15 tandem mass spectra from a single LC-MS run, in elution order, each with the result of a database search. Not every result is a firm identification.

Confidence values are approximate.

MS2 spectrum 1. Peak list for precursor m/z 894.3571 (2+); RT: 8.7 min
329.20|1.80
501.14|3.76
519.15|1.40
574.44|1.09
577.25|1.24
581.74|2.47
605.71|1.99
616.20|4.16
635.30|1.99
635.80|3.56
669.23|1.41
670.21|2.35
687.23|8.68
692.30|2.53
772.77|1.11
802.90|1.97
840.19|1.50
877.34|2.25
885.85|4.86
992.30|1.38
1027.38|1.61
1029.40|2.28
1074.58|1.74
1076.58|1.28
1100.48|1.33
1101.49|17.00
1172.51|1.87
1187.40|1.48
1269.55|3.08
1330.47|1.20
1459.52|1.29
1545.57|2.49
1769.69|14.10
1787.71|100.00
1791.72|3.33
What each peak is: 329.20 = y3, 1101.49 = y11, 1172.51 = y12, 1269.55 = y13, 692.30 = y14²⁺, 519.15 = b4, 616.20 = b5, 687.23 = b6, 1027.38 = b9, 1459.52 = b14, 501.14 = b4-H2O, 669.23 = b6-H2O, 670.21 = b6-NH3, 885.85 = parent-NH3²⁺, 1787.71 = parent
Likeliest peptide: EC(cam)DNPAPQN(deam)GGASC(cam)PGR
Chance of being right: 0.85
Competing matches: EC(cam)DNPAPQ(deam)NGGASC(cam)PGR, probability 0.05
Same sequence; the site is what is uncertain.
Elemental formula: C68H106N24O29S2 | Species: Homo sapiens | Precursor neutral mass: 1786.700 Da

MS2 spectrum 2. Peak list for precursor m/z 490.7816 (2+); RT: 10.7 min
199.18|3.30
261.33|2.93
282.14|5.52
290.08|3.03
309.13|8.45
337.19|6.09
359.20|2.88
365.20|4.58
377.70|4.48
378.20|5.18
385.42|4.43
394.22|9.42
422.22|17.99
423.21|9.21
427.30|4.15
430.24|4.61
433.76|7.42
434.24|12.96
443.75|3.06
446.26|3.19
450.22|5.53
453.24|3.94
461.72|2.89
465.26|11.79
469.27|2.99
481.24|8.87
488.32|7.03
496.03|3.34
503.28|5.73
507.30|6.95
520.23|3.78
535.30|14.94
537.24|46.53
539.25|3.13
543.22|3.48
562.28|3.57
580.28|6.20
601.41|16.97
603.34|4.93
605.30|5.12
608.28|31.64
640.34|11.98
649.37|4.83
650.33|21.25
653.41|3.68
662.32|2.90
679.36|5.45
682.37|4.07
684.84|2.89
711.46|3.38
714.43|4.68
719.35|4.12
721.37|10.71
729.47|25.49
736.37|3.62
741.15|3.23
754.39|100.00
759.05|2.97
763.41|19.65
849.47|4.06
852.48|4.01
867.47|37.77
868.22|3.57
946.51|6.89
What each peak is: 446.26 = y4, 640.34 = y5, 754.39 = y7, 377.70 = y7²⁺, 867.47 = y8, 434.24 = y8²⁺, 535.30 = b5, 763.41 = b7, 679.36 = y6-H2O, 736.37 = y7-H2O, 849.47 = y8-H2O, 199.18 = a2, 507.30 = a5, 309.13 = int(GGH(cam)), 422.22 = int(LGGH(cam))
Likeliest peptide: ILGGH(cam)LDAK
Chance of being right: 0.60
Competing matches: anything else, probability 0.40
Precursor neutral mass: 979.549 Da

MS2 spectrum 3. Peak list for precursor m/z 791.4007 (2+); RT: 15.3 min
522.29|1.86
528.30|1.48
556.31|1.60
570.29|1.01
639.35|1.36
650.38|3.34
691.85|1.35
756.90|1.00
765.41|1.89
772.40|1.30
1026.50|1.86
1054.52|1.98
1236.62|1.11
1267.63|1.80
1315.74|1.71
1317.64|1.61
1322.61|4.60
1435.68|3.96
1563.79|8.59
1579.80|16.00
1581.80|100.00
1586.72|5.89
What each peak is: 522.29 = y4, 650.38 = y5, 765.41 = y6, 1026.50 = y8, 570.29 = y9²⁺, 1267.63 = y10, 556.31 = b5, 1322.61 = b11, 1435.68 = b12, 639.35 = b6-H2O, 1581.80 = parent
Likeliest peptide: AKDQLTC(cam)N(deam)KFDLK
Chance of being right: 0.90
Competing matches: none close
Elemental formula: C68H112N18O23S | Species: Homo sapiens | Precursor neutral mass: 1580.787 Da

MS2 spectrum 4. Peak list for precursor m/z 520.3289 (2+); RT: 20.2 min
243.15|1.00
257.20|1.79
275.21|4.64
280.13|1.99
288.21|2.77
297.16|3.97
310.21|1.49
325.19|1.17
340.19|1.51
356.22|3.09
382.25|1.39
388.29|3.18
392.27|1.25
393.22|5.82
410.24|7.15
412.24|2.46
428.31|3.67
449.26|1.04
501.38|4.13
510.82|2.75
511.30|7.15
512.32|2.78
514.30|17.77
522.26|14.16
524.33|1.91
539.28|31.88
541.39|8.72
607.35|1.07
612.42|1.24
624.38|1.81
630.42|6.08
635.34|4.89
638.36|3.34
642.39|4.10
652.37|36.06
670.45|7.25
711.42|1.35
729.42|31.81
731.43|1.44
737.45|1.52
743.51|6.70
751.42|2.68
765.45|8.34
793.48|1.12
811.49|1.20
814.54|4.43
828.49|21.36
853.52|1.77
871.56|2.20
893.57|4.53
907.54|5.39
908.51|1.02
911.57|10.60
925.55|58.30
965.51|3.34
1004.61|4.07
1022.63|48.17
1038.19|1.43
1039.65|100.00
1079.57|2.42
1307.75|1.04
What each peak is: 275.21 = y2, 388.29 = y3, 501.38 = y4, 630.42 = y5, 743.51 = y6, 297.16 = b3, 410.24 = b4, 539.28 = b5, 652.37 = b6, 765.45 = b7, 257.20 = y2-H2O, 612.42 = y5-H2O, 280.13 = b3-NH3, 393.22 = b4-NH3, 522.26 = b5-NH3, 635.34 = b6-NH3, 382.25 = a4, 624.38 = a6, 737.45 = a7, 1039.65 = parent, 356.22 = int(IIE)
Likeliest peptide: NS(-h2o)IIEIIKK
Chance of being right: 0.50
Competing matches: NS(-h2o)IEIIIKK, probability 0.25; anything else, probability 0.25
These differ by one swap of neighbours.
Precursor neutral mass: 1038.643 Da

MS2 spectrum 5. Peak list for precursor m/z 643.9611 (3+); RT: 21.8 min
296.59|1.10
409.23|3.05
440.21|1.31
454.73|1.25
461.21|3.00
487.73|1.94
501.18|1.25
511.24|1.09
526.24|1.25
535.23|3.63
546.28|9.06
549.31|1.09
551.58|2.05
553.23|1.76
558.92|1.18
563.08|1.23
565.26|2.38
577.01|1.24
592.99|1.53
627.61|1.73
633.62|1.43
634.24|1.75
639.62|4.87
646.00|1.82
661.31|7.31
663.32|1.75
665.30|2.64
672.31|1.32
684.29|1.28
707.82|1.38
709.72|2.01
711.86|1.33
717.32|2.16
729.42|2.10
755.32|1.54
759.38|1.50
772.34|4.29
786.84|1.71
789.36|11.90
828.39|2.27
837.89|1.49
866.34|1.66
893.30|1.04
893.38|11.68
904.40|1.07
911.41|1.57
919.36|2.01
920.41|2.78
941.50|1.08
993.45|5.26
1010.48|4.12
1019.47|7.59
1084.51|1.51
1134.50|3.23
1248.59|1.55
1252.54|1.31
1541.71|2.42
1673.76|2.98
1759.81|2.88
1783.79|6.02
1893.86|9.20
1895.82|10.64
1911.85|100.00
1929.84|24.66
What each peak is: 409.23 = y3, 546.28 = y4, 661.31 = y5, 789.36 = y6, 920.41 = y7, 1019.47 = y8, 1134.50 = y9, 786.84 = y12²⁺, 1673.76 = y13, 911.41 = b7, 1010.48 = b8, 772.34 = y6-NH3, 828.39 = y13-H2O²⁺, 1783.79 = y14-H2O, 535.23 = b4-NH3, 993.45 = b8-NH3, 1252.54 = b10-NH3, 684.29 = b11-NH3²⁺
Likeliest peptide: QQTH(cam)MLDVMQDHFSR
Chance of being right: 0.50
Competing matches: (cam)-QQTHMLDVMQDHFSR, probability 0.15; QQTHM(cam)LDVMQDHFSR, probability 0.05; anything else, probability 0.30
Same sequence; the site is what is uncertain.
Precursor neutral mass: 1928.861 Da

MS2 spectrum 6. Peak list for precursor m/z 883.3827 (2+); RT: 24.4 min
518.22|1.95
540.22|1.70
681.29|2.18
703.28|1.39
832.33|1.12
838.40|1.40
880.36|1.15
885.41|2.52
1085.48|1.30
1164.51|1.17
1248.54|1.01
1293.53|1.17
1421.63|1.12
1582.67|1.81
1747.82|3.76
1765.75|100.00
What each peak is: 518.22 = y4, 681.29 = y5, 832.33 = y6, 1164.51 = y9, 1293.53 = y10, 1421.63 = y11, 1085.48 = b9, 1248.54 = b10, 1765.75 = parent
Likeliest peptide: AIC(cam)QEGKFEYPIC(cam)E plus a sodium ion in place of a proton (+21.982 Da), site not determined
Chance of being right: 0.40
Competing matches: anything else, probability 0.60
Precursor neutral mass: 1764.751 Da

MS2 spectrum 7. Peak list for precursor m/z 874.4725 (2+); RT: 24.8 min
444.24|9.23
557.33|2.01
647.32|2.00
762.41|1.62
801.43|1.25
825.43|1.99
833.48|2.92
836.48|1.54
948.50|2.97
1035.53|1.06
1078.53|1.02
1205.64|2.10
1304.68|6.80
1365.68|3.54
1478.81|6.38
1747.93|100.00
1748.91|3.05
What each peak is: 444.24 = y4, 557.33 = y5, 833.48 = y7, 948.50 = y8, 1205.64 = y10, 1365.68 = y11, 1078.53 = b9, 1747.93 = parent
Likeliest peptide: VAVLC(cam)KEN(deam)YLLPEAK
Chance of being right: 0.95
Competing matches: none close
Elemental formula: C79H130N18O24S | Species: Homo sapiens | Precursor neutral mass: 1746.930 Da

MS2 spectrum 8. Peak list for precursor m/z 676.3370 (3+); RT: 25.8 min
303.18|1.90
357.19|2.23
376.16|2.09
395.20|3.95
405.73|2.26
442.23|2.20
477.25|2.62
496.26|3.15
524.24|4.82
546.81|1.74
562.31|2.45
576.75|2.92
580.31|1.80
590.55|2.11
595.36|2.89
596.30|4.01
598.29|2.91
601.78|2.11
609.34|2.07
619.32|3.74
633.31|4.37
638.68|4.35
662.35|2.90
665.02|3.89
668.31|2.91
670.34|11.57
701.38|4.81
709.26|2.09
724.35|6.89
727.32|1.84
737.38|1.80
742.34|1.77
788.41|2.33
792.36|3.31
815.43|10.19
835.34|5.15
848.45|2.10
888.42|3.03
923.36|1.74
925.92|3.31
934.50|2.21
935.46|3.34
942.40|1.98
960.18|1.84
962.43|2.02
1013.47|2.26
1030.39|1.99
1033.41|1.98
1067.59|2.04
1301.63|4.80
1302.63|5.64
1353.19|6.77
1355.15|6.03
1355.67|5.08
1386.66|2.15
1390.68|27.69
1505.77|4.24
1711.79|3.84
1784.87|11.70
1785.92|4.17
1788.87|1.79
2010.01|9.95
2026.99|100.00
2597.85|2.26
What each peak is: 1390.68 = y11, 1784.87 = y14, 524.24 = b4, 934.50 = b8, 477.25 = y3-NH3, 619.32 = b5-H2O, 670.34 = parent-H2O³⁺, 2026.99 = parent
Likeliest peptide: ELSH(cam)LPSLYDYSAYRR
Chance of being right: 0.25
Competing matches: (cam)-ELSHLPSLYDYSAYRR, probability 0.10; anything else, probability 0.65
Same sequence; the site is what is uncertain.
Precursor neutral mass: 2025.989 Da

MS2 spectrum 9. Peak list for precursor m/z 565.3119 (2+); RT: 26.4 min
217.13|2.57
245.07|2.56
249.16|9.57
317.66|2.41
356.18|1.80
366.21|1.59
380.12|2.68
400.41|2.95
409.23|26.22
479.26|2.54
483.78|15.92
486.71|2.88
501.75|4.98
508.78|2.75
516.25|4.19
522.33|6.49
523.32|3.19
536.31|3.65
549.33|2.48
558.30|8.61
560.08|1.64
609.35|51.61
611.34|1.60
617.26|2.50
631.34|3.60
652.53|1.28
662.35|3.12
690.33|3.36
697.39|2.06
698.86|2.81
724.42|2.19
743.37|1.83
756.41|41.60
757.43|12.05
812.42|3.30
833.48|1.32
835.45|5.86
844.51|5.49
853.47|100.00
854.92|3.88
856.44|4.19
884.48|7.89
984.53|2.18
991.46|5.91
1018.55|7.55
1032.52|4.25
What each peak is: 409.23 = y3, 609.35 = y5, 756.41 = y6, 853.47 = y7, 483.78 = y8²⁺, 835.45 = y7-H2O, 249.16 = a2
Likeliest peptide: YLPFSLPHR
Chance of being right: 0.99
Competing matches: none close
Elemental formula: C55H80N14O12 | Species: Homo sapiens | Precursor neutral mass: 1128.609 Da

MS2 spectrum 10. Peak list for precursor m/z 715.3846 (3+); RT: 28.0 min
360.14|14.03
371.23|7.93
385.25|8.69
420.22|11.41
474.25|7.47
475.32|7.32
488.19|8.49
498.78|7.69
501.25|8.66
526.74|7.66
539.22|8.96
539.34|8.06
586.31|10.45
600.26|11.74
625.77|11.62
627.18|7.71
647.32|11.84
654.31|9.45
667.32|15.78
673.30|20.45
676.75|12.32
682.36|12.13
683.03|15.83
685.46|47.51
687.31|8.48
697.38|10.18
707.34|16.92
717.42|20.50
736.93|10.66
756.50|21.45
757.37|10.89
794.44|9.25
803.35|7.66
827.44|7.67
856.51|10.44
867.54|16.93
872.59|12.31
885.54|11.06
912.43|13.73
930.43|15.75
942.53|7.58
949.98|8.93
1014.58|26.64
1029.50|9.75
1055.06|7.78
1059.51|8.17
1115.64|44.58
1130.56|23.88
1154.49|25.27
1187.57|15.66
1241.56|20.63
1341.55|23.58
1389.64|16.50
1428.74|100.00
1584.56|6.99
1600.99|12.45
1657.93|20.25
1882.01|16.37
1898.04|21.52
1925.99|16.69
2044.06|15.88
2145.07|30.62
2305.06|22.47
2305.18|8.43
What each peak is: 475.32 = y4, 685.46 = y6, 756.50 = y7, 885.54 = y8, 1014.58 = y9, 1115.64 = y10, 682.36 = y20³⁺, 673.30 = b7, 930.43 = b10, 1029.50 = b11, 1130.56 = b12, 867.54 = y8-H2O, 498.78 = y9-H2O²⁺, 912.43 = b10-H2O, 1241.56 = b13-H2O
Likeliest peptide: VFS(-h2o)NGADLSGVTEEAPLKLSK
Chance of being right: 0.15
Competing matches: VFSNGAD(-h2o)LSGVTEEAPLKLSK, probability 0.15; anything else, probability 0.70
Same sequence; the site is what is uncertain.
Precursor neutral mass: 2143.132 Da

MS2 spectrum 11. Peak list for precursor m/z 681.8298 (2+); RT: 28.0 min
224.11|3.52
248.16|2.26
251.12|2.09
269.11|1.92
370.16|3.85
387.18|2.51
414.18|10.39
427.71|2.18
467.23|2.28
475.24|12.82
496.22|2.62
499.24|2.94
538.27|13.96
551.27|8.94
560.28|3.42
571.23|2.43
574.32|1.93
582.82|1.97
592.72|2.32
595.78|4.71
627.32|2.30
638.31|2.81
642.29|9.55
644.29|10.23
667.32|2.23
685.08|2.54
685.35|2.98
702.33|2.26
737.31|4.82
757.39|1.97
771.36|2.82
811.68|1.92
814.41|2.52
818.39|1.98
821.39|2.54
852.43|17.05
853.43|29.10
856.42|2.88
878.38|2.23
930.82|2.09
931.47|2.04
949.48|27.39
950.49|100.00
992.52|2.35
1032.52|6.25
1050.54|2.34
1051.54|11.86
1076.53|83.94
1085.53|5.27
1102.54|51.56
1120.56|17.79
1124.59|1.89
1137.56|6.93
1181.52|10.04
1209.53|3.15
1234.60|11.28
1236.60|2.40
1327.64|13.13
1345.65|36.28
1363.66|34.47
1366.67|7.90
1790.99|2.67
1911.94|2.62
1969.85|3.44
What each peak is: no assignments
Likeliest peptide: no confident match
Precursor neutral mass: 1361.645 Da

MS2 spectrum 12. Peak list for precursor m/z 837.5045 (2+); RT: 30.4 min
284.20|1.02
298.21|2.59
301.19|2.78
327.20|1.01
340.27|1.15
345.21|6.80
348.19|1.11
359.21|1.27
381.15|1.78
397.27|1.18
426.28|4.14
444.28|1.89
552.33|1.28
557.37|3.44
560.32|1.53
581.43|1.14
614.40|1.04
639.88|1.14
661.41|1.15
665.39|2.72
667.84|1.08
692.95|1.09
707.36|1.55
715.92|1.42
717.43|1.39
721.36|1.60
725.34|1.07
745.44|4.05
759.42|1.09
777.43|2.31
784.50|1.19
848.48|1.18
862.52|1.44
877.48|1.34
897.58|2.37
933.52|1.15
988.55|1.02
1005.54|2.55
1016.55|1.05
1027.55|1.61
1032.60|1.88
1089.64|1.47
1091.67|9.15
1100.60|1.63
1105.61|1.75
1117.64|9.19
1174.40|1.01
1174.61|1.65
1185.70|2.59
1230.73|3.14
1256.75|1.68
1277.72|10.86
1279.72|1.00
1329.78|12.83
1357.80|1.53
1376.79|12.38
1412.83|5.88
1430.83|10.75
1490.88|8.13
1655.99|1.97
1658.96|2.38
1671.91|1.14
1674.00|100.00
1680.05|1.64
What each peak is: 345.21 = y3, 444.28 = y4, 557.37 = y5, 784.50 = y7, 897.58 = y8, 1091.67 = y9, 1277.72 = y11, 1376.79 = y12, 745.44 = y13²⁺, 298.21 = b3, 397.27 = b4, 777.43 = b7, 1117.64 = b10, 1230.73 = b11, 1329.78 = b12, 665.39 = b12²⁺, 1430.83 = b13, 715.92 = b13²⁺, 327.20 = y3-H2O, 426.28 = y4-H2O, 759.42 = b7-H2O, 1100.60 = b10-NH3, 1412.83 = b13-H2O, 1089.64 = a10, 1674.00 = parent
Likeliest peptide: ALLVGEH(cam)LNIIVTPK
Chance of being right: 0.75
Competing matches: anything else, probability 0.25
Precursor neutral mass: 1672.994 Da

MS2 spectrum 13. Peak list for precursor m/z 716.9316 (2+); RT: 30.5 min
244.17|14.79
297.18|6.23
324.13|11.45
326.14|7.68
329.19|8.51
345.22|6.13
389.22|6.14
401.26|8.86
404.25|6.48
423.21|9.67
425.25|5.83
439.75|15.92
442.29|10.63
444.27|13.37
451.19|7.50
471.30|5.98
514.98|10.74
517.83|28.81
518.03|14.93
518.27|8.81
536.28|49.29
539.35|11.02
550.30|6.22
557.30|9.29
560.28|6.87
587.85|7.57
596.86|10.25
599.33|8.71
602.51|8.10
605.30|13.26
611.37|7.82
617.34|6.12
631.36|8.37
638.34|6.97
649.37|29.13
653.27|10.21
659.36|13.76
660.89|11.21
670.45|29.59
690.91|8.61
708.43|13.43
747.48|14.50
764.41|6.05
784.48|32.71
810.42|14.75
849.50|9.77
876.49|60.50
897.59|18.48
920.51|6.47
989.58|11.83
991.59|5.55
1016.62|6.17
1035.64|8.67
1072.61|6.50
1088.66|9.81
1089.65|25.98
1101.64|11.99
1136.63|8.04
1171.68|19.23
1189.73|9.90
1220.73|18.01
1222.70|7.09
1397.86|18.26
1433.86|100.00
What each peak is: 244.17 = y2, 345.22 = y3, 444.27 = y4, 670.45 = y6, 784.48 = y7, 897.59 = y8, 517.83 = y9²⁺, 536.28 = b5, 649.37 = b6, 876.49 = b8, 989.58 = b9, 1088.66 = b10, 539.35 = y5-H2O, 1016.62 = y9-H2O, 518.27 = b5-H2O, 631.36 = b6-H2O, 1171.68 = b11-H2O, 324.13 = int(GEH)
Likeliest peptide: LVGEHLNIIVTPK
Chance of being right: 0.99
Competing matches: none close
Elemental formula: C66H113N17O18 | Species: Homo sapiens | Precursor neutral mass: 1431.849 Da

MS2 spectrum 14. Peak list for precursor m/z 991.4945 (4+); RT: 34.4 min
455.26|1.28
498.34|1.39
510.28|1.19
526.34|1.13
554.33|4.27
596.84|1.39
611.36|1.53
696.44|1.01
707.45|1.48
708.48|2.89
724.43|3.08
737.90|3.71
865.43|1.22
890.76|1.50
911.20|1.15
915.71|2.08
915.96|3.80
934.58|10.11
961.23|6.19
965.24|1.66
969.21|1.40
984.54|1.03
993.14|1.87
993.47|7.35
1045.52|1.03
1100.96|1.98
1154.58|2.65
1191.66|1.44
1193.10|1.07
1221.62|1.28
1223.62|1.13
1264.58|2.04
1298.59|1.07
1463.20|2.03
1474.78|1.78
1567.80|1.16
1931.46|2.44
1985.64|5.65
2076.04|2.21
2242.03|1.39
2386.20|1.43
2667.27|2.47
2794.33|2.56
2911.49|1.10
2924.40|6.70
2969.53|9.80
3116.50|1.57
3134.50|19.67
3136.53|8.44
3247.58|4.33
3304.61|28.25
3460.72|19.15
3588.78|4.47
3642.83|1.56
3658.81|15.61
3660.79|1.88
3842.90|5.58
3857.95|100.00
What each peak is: no assignments
Likeliest peptide: none found
Precursor neutral mass: 3961.949 Da

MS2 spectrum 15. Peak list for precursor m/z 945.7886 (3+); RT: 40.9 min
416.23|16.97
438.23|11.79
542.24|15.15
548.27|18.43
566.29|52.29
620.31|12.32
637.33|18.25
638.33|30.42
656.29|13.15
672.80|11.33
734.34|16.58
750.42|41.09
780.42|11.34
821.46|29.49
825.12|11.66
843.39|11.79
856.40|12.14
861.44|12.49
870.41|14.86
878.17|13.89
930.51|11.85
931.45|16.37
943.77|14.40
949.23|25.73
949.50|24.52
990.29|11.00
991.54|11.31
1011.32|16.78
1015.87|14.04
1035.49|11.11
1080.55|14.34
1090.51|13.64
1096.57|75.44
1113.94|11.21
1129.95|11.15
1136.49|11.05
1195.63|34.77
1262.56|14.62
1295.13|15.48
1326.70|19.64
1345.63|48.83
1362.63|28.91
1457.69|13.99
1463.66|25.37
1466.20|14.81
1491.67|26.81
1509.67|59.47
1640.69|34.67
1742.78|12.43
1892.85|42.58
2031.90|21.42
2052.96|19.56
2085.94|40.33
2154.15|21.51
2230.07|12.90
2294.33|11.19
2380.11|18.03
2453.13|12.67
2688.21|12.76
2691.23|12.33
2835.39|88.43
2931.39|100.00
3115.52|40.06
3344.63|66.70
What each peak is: 438.23 = y3, 566.29 = y4, 637.33 = y5, 750.42 = y6, 821.46 = y7, 949.50 = y8, 1096.57 = y9, 1195.63 = y10, 1326.70 = y11, 1362.63 = b13, 1509.67 = b14, 1640.69 = b15, 870.41 = b16²⁺, 2085.94 = b19, 620.31 = y5-NH3, 672.80 = b13-H2O²⁺, 1491.67 = b14-H2O, 2380.11 = b22-H2O
Likeliest peptide: RYYGGGYGSTQATFMVFQALAQYQK
Chance of being right: 0.90
Competing matches: none close
Elemental formula: C130H187N33O37S | Precursor neutral mass: 2834.344 Da

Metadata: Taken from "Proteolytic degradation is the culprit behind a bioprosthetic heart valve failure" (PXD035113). Taxon: Homo sapiens. The study asks which factors drive structural valve deterioration of bioprosthetic heart valves fixed with ethylene glycol diglycidyl ether (EGDE) instead of glutaraldehyde. Proteomes of EGDE-treated bioprosthetic valves explanted because of structural valve deterioration were compared with native aortic valves excised for calcific aortic valve disease. Leaflet tissue homogenised in T-PER with protease inhibitors, acetone precipitation, urea, DTT/iodoacetamide, trypsin digestion, C18 ZipTip desalting; nanoUHPLC C18 (Bruker Fifteen column), timsTOF Pro DDA-PASEF, positive mode. enzyme=trypsin.